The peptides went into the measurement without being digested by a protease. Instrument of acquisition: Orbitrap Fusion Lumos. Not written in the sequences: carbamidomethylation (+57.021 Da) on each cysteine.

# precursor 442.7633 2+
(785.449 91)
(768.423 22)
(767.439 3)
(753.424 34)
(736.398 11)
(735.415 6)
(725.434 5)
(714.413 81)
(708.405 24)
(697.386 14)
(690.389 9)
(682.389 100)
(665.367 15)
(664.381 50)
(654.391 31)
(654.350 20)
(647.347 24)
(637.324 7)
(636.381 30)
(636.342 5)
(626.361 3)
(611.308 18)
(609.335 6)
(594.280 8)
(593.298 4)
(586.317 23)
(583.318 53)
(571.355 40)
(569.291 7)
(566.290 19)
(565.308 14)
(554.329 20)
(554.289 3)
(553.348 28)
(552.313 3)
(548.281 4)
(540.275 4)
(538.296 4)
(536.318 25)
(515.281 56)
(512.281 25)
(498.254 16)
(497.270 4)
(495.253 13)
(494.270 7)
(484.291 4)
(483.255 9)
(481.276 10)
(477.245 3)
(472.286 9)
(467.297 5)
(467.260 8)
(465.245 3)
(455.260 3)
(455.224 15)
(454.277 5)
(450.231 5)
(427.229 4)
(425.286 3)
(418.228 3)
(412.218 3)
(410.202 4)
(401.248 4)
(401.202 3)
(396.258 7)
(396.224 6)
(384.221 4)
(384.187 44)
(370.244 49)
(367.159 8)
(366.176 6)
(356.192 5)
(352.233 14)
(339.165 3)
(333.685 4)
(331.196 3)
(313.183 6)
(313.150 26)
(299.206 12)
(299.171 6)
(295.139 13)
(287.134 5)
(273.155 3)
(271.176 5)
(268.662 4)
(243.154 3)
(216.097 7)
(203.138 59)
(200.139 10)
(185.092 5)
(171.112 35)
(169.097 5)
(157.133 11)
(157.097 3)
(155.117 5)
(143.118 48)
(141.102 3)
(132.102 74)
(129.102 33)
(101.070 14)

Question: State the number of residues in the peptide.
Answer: Peptide length = 9 residues.

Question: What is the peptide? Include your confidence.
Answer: VAKAPSQAL (99%)

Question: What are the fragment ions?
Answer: 132.102 [y1], 203.138 [y2], 331.196 [y3], 418.228 [y4], 515.281 [y5], 586.317 [y6], 714.413 [y7], 785.449 [y8], 171.112 [b2], 299.206 [b3], 370.244 [b4], 467.297 [b5], 554.329 [b6], 682.389 [b7], 753.424 [b8], 401.202 [y4-NH3], 497.270 [y5-H2O], 498.254 [y5-NH3], 569.291 [y6-NH3], 697.386 [y7-NH3], 767.439 [y8-H2O], 768.423 [y8-NH3], 384.221 [y8-H2O 2+], 352.233 [b4-H2O], 536.318 [b6-H2O], 268.662 [b6-H2O 2+], 664.381 [b7-H2O], 665.367 [b7-NH3], 735.415 [b8-H2O], 736.398 [b8-NH3], 143.118 [a2], 654.391 [a7], 141.102 [internal-AP-CO], 157.097 [internal-PS-CO], 169.097 [internal-AP], 185.092 [internal-PS], 200.139 [internal-AK], 216.097 [internal-SQ], 271.176 [internal-AKA], 287.134 [internal-SQA], 295.139 [internal-PSQ-H2O], 313.150 [internal-PSQ], 384.187 [internal-APSQ], 101.070 [Q immonium]